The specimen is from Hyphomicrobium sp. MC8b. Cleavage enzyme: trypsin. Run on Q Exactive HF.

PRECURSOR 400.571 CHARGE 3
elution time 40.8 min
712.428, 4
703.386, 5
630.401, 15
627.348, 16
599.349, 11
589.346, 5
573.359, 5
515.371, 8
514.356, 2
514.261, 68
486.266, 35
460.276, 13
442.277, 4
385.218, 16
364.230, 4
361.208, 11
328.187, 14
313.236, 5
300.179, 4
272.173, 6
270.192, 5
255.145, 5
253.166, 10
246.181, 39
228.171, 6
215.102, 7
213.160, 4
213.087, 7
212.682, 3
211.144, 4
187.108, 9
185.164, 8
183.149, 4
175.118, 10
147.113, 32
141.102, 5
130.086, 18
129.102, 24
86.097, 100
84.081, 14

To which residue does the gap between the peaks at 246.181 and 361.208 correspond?
The residue matching the gap of 115.027 is aspartate (D), residue mass 115.027.

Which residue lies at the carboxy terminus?
Lysine (K).

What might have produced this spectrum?
IRDEIIVDVK (confident)

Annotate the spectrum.
86.097 is imm L/I, 514.261 is b4, 246.181 is y2, 486.266 is a4, 147.113 is y1, 129.102 is y1-H2O, 130.086 is y1-NH3, 627.348 is b5, 385.218 is b3, 328.187 is IVD internal, 84.081 is imm K-NH3, 460.276 is y4, 599.349 is a5, 361.208 is y3, 253.166 is b2-NH3, 187.108 is VD-CO internal, 185.164 is IV-CO internal, 215.102 is VD internal, 228.171 is y2-H2O, 573.359 is y5, 270.192 is b2, 213.160 is IV internal

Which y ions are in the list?
y1, y2, y3, y4 and y5.